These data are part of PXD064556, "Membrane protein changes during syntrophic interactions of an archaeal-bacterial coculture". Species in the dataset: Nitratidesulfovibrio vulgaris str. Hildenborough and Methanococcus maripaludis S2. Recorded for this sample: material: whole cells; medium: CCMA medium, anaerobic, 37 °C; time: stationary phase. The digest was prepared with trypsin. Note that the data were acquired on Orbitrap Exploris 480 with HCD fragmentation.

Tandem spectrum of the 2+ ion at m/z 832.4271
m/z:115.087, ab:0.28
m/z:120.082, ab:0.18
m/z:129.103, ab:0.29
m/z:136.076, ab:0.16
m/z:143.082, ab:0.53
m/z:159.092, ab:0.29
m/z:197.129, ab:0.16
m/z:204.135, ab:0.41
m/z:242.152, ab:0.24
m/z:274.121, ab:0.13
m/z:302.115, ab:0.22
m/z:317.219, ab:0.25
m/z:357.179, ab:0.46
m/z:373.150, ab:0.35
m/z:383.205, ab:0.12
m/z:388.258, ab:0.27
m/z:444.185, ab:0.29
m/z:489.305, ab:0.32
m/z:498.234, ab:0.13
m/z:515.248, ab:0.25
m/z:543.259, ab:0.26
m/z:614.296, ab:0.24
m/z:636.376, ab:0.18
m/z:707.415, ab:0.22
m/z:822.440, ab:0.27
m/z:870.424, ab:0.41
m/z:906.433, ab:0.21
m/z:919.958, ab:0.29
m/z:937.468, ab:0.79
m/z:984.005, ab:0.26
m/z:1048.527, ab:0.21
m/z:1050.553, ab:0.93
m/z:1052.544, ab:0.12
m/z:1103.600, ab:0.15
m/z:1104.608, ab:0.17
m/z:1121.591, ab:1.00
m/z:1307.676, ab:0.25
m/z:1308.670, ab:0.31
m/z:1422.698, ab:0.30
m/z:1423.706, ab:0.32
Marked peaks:
204.14 → y2+
317.22 → y3+
388.26 → y4+
489.31 → y5+
636.38 → y6+
707.42 → y7+
822.44 → y8+
937.47 → y9+
1050.55 → y10+
1121.59 → y11+
1307.68 → y12+
1422.70 → y13+
143.08 → b2+
242.15 → b3+
357.18 → b4+
543.26 → b5+
614.30 → b6+
129.10 → y1-H2O+
115.09 → a2+
274.12 → int(DW-CO)
302.12 → int(DW)
373.15 → int(DWA)
120.08 → imm F
159.09 → imm W
1308.67 → y12+ isotope
1423.71 → y13+ isotope
Proposed peptides: {"AAVDWALDDAFTALGK": "very high, 99%"}
Modified residues: none
Formula: C76H114N18O24
Error: +8.6 ppm
Share of listed intensity explained: 76%
Cleavages seen: 13 of 15
Protein match: Futalosine hydrolase (mqnB, Q725J5)
Position in protein: 185-200
Precursor neutral mass: 1662.840 Da